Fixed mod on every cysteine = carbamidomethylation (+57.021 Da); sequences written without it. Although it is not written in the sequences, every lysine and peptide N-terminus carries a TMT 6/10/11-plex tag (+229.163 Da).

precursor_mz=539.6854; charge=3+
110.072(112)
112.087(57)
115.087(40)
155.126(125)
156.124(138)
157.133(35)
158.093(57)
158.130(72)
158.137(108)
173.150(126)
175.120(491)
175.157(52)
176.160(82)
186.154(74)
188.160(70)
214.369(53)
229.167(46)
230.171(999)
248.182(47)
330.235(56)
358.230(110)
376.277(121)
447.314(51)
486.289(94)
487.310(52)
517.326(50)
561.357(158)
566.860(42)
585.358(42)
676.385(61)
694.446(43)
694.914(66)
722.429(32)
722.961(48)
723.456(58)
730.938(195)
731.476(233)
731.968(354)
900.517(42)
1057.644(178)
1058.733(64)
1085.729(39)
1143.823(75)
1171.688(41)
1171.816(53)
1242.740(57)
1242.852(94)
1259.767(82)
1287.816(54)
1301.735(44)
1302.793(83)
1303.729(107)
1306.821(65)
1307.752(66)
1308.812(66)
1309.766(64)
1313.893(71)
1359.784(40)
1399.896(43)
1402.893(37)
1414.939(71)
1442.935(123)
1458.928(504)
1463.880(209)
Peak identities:
175.120,y1
1058.733,b3
1171.816,b4
1242.852,b5
1313.893,b6
1442.935,b7
158.093,y1-NH3
1143.823,a4
1414.939,a7
112.087,R-NH3 immonium
230.171,whole tag
Match: KKNIAAER
Probability: 80%

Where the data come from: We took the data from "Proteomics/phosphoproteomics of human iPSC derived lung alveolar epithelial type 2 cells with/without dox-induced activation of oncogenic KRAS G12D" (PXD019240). The sample was prepared from Homo sapiens. Experimental condition: strain: iPSC line with NKX2-1 GFP and SFTPC tdTomato reporters; material: iPSC-derived alveolar epithelial type 2 cells; genotype: doxycycline-inducible KRAS G12D in AAVS1; extract: whole proteome; tmt mix: doxycycline vs vehicle. Proteolytic enzyme: trypsin. Recorded on Q Exactive HF-X. Fragment peaks have been charge-reduced to 1+ wherever their charge could be determined.